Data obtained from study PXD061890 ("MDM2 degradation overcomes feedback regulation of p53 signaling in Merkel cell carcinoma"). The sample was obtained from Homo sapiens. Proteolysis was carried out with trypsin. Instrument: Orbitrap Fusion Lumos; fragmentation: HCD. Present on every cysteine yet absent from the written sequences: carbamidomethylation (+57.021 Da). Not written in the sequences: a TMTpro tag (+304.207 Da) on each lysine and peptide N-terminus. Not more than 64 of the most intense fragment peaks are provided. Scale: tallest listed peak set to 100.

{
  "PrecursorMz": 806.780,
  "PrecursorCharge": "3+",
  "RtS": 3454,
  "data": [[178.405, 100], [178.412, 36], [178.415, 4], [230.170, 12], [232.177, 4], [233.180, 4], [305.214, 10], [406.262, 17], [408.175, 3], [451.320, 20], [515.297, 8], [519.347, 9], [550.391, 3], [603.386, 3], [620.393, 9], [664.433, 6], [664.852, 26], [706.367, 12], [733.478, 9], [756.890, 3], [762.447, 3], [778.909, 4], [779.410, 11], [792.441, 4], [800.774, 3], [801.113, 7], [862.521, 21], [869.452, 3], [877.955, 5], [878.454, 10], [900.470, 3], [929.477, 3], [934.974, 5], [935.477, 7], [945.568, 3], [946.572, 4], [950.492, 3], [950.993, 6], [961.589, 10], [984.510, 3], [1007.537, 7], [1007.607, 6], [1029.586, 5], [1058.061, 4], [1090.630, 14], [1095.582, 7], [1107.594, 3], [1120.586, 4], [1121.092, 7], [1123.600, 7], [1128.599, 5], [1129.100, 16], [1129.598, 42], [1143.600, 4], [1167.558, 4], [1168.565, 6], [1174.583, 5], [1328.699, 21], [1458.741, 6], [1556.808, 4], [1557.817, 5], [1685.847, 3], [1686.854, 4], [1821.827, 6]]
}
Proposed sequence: TITLEVEPSDTIENVK + a sodium ion in place of a proton (+21.982 Da) (site open), 90%
Observed mass: 2417.318 Da
Peak identities: intact tag = 305.214; b1 = 406.262; y1 = 451.320; b2 = 519.347; y2 = 550.391; b3 = 620.393; y3 = 664.433; y9^2 = 664.852; b4 = 733.478; y11^2 = 778.909; precursor-H2O^3 = 800.774; precursor-H2O^3 isotope = 801.113; b5 = 862.521; y14^2 = 950.492; y14^2 isotope = 950.993; b6 = 961.589; y6 = 1007.607; b7 = 1090.630; y9 = 1328.699; y11 = 1556.808; y11 isotope = 1557.817; y12 = 1685.847; y12 isotope = 1686.854